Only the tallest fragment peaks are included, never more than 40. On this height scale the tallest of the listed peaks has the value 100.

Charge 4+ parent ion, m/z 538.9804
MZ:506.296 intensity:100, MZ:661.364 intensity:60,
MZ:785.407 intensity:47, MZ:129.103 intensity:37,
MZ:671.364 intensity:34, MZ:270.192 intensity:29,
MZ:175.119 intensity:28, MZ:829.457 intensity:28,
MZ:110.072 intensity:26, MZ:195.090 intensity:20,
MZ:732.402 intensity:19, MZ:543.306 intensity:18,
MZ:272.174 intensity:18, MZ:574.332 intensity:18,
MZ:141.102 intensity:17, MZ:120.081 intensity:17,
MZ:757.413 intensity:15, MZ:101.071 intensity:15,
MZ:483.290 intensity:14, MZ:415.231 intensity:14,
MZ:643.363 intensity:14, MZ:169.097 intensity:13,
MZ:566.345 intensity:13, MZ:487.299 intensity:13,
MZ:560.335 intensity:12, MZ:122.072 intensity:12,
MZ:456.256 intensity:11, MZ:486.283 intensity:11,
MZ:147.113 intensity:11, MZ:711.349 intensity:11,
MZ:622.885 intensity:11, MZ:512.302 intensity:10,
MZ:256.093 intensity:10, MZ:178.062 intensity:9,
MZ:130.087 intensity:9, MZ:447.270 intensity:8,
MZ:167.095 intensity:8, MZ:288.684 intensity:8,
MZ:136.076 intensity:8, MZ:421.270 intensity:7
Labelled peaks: 175.12: y1+; 110.07: imm H; 195.09: b2+; 101.07: imm Q; 711.35: y5+; 167.10: a2+; 136.08: imm Y
Putative peptide: GHAGS[Phospho]PHS[Phospho]PPKTQYELMR, probability 40%; alternatively GHAGSPHS[Phospho]PPKT[Phospho]QYELMR, probability 10%; alternatively GHAGS[Phospho]PHSPPKT[Phospho]QYELMR, probability 5%
The peaks do not settle the modification site.

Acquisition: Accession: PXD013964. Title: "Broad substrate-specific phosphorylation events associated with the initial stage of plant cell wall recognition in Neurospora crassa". Material from Neurospora crassa was analysed. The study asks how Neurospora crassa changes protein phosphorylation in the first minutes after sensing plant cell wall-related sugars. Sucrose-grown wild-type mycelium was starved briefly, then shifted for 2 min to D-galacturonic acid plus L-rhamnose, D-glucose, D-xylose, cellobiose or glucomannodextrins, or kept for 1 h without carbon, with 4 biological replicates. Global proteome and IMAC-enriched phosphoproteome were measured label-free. Sample conditions: strain: FGSC 2489; genotype: wild type; medium: Vogel's salts, pre-grown on 2% sucrose; treatment: D-glucose; dose: 2 mM; time: 2 minute; extract: IMAC phosphopeptide enrichment. Proteins were proteolysed with trypsin. The spectra were recorded on Q Exactive.